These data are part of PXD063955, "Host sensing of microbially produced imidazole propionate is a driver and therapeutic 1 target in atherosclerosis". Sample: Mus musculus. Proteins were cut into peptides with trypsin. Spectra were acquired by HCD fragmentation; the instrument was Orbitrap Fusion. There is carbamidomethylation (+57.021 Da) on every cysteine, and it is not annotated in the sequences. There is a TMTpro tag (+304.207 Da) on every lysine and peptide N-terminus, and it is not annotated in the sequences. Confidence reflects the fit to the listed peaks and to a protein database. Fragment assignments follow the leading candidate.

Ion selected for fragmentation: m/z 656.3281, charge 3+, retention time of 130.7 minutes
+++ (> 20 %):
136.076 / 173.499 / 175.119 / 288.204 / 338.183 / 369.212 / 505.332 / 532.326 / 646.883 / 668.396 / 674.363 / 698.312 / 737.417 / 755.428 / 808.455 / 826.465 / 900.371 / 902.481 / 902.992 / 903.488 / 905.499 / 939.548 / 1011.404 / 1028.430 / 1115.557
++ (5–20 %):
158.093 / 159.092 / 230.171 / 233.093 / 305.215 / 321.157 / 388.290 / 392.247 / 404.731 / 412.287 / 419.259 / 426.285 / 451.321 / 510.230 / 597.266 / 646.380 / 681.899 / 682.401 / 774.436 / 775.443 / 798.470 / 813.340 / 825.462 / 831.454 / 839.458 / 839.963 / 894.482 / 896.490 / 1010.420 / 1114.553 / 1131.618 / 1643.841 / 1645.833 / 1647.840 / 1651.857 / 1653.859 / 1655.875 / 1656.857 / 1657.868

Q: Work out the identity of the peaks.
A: 175.119 (y1 +R); 338.183 (y2 +Y); 510.230 (y4 +GD); 597.266 (y5 +S); 698.312 (y6 +T); 813.340 (y7 +D); 900.371 (y8 +S); 1028.430 (y9 +Q); 392.247 (b1 +S); 505.332 (b2 +L); 668.396 (b3 +Y); 755.428 (b4 +S); 826.465 (b5 +A); 939.548 (b6 +I); 158.093 (y1-NH3); 321.157 (y2-NH3); 1010.420 (y9-H2O); 1011.404 (y9-NH3); 737.417 (b4-H2O); 808.455 (b5-H2O); 798.470 (a5); 136.076 (immonium Y); 305.215 (intact tag)

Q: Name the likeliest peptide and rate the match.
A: SLYSAIQSDTSGDYR
How sure: high
Competing matches: nothing close

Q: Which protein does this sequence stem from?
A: Annexin A3 (Anxa3, O35639), residues 298 to 312.

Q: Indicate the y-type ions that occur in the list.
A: y1, y2, y4, y5, y6, y7, y8 and y9.

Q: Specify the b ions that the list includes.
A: b1, b2, b3, b4, b5 and b6.

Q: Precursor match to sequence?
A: The error is +1.0 ppm, given a calculated m/z of 656.3274.